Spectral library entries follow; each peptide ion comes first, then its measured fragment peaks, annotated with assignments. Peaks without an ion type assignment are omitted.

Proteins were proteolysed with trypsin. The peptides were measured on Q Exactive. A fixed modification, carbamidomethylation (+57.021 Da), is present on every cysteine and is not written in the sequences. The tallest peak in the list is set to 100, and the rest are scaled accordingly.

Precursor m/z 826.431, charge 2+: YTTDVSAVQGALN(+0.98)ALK
129.102  17 y1-H2O, 136.076  100 Y immonium, 147.112  35 y1, 237.122  52 a2, 247.106  32 b2-H2O, 265.117  29 b2, 331.231  13 y3, 446.259  15 y4, 687.402  43 y7, 815.459  13 y8
914.531  19 y9, 985.560  19 y10, 1072.584  66 y11
Chance of being right: 99%